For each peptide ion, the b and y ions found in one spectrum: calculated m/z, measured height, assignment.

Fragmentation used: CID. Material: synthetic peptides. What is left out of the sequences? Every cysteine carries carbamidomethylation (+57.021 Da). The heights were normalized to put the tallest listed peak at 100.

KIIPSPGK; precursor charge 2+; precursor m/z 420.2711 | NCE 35
147.113 <1.92> <y(1)>
204.134 <1.48> <y(2)>
242.186 <9.83> <b(2)>
243.140 <1.39> <y(5)++>
270.181 <0.08> <b(5)++>
299.682 <0.51> <y(6)++>
301.187 <17.81> <y(3)>
318.708 <0.10> <b(6)++>
347.218 <0.17> <b(7)++>
355.270 <34.45> <b(3)>
356.224 <7.28> <y(7)++>
388.219 <3.85> <y(4)>
452.323 <1.24> <b(4)>
485.272 <100.00> <y(5)>
539.355 <7.18> <b(5)>
598.356 <88.13> <y(6)>
636.408 <0.96> <b(6)>
693.429 <6.16> <b(7)>
711.440 <83.20> <y(7)>

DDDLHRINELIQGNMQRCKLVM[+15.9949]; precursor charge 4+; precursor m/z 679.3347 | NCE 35
231.061 <4.86> <b(2)>
251.449 <1.66> <b(6)+++>
265.122 <4.67> <y(2)>
274.816 <0.47> <y(6)+++>
289.144 <0.42> <b(7)+++>
317.502 <0.86> <y(7)+++>
327.158 <0.56> <b(8)+++>
346.088 <16.77> <b(3)>
361.182 <0.29> <y(8)+++>
370.172 <0.23> <b(9)+++>
376.670 <6.04> <b(6)++>
378.206 <2.97> <y(3)>
399.196 <0.65> <y(9)+++>
411.720 <1.01> <y(6)++>
418.203 <1.15> <y(10)+++>
433.212 <7.28> <b(7)++>
445.561 <1.61> <b(11)+++>
459.172 <3.15> <b(4)>
488.248 <2.52> <b(12)+++>
490.233 <15.01> <b(8)++>
498.584 <4.31> <y(12)+++>
506.301 <2.42> <y(4)>
507.255 <1.01> <b(13)+++>
536.279 <4.59> <y(13)+++>
541.269 <11.32> <y(8)++>
545.269 <14.79> <b(14)+++>
579.293 <2.98> <y(14)+++>
588.949 <9.39> <b(15)+++>
596.231 <12.30> <b(5)>
598.291 <6.51> <y(9)++>
611.297 <35.11> <b(10)++>
626.802 <24.44> <y(10)++>
631.635 <18.40> <b(16)+++>
655.002 <5.58> <y(16)+++>
666.331 <6.27> <y(5)>
667.839 <12.13> <b(11)++>
683.669 <6.07> <b(17)+++>
690.831 <40.21> <y(11)++>
707.036 <16.32> <y(17)+++>
731.868 <19.71> <b(12)++>
747.373 <74.02> <y(12)++>
752.722 <100.00> <y(18)+++>
760.379 <5.23> <b(13)++>
779.711 <9.68> <b(19)+++>
790.417 <24.13> <y(19)+++>
803.915 <24.80> <y(13)++>
817.400 <6.66> <b(14)++>
817.406 <6.66> <b(20)+++>
822.432 <2.52> <y(6)>
865.416 <5.90> <b(7)>
867.102 <4.06> <y(21)+++>
868.436 <13.35> <y(14)++>
882.920 <1.58> <b(15)++>
925.458 <20.29> <y(15)++>
946.950 <1.68> <b(16)++>
950.491 <2.52> <y(7)>
979.459 <3.36> <b(8)>
982.000 <8.07> <y(16)++>
1025.000 <1.83> <b(17)++>
1081.531 <2.17> <y(8)>
1105.016 <1.21> <b(18)++>
1108.502 <3.16> <b(9)>
1128.580 <0.32> <y(18)++>
1169.063 <1.76> <b(19)++>
1195.574 <0.54> <y(9)>
1221.586 <4.22> <b(10)>
1225.605 <0.14> <b(20)++>
1242.635 <0.03> <y(20)++>
1252.596 <1.15> <y(10)>
1334.670 <2.40> <b(11)>
1380.654 <0.24> <y(11)>
1462.729 <0.19> <b(12)>
1633.793 <0.03> <b(14)>
1764.833 <0.03> <b(15)>

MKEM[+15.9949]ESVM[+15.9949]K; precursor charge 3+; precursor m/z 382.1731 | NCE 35
147.113 <6.93> <y(1)>
195.096 <1.01> <b(3)++>
197.112 <0.96> <y(3)++>
240.628 <7.88> <y(4)++>
260.143 <3.18> <b(2)>
268.614 <3.67> <b(4)++>
294.148 <9.41> <y(2)>
305.149 <7.87> <y(5)++>
333.135 <30.54> <b(5)++>
376.651 <38.11> <b(6)++>
389.185 <1.13> <b(3)>
393.217 <14.99> <y(3)>
426.186 <3.16> <b(7)++>
443.188 <7.95> <y(7)++>
480.249 <48.97> <y(4)>
499.703 <10.83> <b(8)++>
507.236 <100.00> <y(8)++>
536.221 <5.62> <b(4)>
609.291 <8.34> <y(5)>
665.263 <4.99> <b(5)>
752.295 <0.67> <b(6)>
756.327 <0.12> <y(6)>
851.364 <0.31> <b(7)>
885.369 <0.65> <y(7)>